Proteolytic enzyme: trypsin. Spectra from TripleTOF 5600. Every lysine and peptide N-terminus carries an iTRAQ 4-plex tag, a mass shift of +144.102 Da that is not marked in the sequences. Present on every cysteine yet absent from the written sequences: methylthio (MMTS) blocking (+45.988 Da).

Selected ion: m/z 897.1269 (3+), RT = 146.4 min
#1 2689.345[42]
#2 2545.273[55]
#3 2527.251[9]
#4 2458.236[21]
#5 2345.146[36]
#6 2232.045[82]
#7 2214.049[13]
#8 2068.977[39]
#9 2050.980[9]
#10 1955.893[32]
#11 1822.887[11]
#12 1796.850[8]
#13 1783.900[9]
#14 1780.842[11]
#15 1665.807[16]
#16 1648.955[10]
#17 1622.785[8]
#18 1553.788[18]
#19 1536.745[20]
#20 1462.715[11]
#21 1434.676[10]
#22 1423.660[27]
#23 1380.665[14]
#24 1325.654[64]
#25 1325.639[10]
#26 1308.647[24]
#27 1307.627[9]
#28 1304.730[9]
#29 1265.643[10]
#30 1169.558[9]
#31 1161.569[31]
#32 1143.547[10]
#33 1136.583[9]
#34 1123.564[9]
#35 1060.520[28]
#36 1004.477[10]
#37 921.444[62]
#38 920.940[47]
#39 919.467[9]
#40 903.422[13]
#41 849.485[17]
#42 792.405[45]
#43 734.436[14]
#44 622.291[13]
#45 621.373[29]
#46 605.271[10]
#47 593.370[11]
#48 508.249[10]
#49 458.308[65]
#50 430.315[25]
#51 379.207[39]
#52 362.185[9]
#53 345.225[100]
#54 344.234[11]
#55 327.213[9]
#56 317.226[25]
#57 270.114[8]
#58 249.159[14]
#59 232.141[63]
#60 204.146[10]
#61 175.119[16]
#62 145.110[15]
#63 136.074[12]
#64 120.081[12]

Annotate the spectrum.
* 175.119 = y1 +R
* 379.207 = y3 +GF
* 508.249 = y4 +E
* 622.291 = y5 +N
* 792.405 = y7 +GL
* 921.444 = y8 +E
* 1325.654 = y11 +FTR
* 1553.788 = y13 +LD
* 920.940 = y16^2 +GTE
* 1955.893 = y17 +D
* 2068.977 = y18 +L
* 2232.045 = y19 +Y
* 2345.146 = y20 +I
* 2458.236 = y21 +L
* 232.141 = b1 +S
* 345.225 = b2 +L
* 458.308 = b3 +I
* 621.373 = b4 +Y
* 849.485 = b6 +LD
* 1136.583 = b9 +GTE
* 362.185 = y3-NH3
* 605.271 = y5-NH3
* 903.422 = y8-H2O
* 1060.520 = y9-NH3
* 1161.569 = y10-NH3
* 1307.627 = y11-H2O
* 1308.647 = y11-NH3
* 1423.660 = y12-NH3
* 1536.745 = y13-NH3
* 1665.807 = y14-NH3
* 1822.887 = y16-H2O
* 2050.980 = y18-H2O
* 2214.049 = y19-H2O
* 327.213 = b2-H2O
* 204.146 = a1
* 317.226 = a2
* 430.315 = a3
* 2689.345 = parent
* 120.081 = Imm-F
* 136.074 = Imm-Y
* 145.110 = whole tag

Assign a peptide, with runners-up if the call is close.
#1 SLIYLDGTELDFTREGLNEGFR	99%

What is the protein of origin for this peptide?
Iron-binding protein IscA (iscA, A0A179BIY2), residues 68 to 89.

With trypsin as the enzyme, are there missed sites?
Yes, 1; the enzyme did not cut after R14.